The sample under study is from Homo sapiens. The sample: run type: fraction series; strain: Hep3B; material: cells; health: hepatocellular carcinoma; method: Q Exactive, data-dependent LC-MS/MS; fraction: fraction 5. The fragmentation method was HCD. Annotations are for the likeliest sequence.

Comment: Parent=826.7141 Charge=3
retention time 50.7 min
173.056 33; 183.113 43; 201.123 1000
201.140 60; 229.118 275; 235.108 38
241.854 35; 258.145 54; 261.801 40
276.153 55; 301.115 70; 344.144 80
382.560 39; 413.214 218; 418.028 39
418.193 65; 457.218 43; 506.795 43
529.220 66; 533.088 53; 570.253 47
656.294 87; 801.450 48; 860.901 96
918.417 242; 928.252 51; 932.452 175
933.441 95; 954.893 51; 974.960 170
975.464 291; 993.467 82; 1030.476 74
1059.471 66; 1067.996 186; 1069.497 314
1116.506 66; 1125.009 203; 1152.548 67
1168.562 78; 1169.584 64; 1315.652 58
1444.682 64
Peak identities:
mz,ion
276.153,y2 +EK
413.214,y3 +H
656.294,y5 +QD
932.452,y7 +YL
1069.497,y8 +H
1168.562,y9 +V
1315.652,y10 +F
1444.682,y11 +E
860.901,y13²⁺ +FE
918.417,y14²⁺ +D
974.960,y15²⁺ +L
1125.009,y18²⁺ +DGQ
229.118,b2 +DL
344.144,b3 +D
529.220,b5 +GQ
975.464,b16²⁺
258.145,y2-H2O
1030.476,y16-NH3²⁺
1116.506,y18-NH3²⁺
201.123,a2
173.056,DG internal
301.115,DGQ internal
Interpretation: DLDGQLDFEEFVHYLQDHEK isolated at M+1
P(correct): 90%
PTMs: none | Formula: C111H157N27O38 | Calculated monoisotopic mass: 2476.1183 Da | Backbone bonds with an ion: 14 of 19 | Protein: Mitochondrial adenyl nucleotide antiporter SLC25A25 (SLC25A25, Q6KCM7) | Observed mass: 2477.120 Da (M+1 peak)